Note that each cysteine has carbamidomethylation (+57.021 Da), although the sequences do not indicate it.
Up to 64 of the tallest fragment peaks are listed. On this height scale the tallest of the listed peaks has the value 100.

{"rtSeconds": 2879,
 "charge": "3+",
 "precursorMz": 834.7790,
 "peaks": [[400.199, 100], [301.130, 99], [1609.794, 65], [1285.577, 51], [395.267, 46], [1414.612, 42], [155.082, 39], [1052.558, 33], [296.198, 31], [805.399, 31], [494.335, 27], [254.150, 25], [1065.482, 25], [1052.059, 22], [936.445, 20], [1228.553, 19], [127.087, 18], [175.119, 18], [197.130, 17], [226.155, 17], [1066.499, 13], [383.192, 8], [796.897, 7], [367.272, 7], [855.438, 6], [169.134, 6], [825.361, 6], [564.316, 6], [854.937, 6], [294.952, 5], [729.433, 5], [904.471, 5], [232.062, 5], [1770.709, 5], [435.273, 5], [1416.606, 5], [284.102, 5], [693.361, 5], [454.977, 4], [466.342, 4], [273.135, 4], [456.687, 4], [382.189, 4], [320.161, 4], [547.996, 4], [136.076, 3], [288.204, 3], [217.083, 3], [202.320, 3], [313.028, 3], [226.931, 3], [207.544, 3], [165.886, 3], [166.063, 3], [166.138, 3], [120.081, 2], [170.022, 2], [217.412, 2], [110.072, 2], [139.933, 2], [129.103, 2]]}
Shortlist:
- RLIQVPKGPVEGYEENEEFLR (almost certain)
PTMs: none; Calculated monoisotopic mass: 2501.2914 Da; Share of listed intensity explained: 27%; Cleavages seen: 10 of 20; Source protein: Multifunctional methyltransferase subunit TRM112-like protein (TRMT112, Q9UI30); Position in protein: 62-82; Precursor neutral mass: 2501.315 Da
Explained peaks:
175.119: y1
288.204: y2
435.273: y3
564.316: y4
693.361: y5
936.445: y7
1065.482: y8
1228.553: y9
1285.577: y10
1414.612: y11
127.087: b2-NH3++
254.150: int(GPV)
383.192: int(GPVE)
120.081: immonium F
136.076: immonium Y

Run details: This sample is of Homo sapiens origin. The spectra were recorded with HCD fragmentation.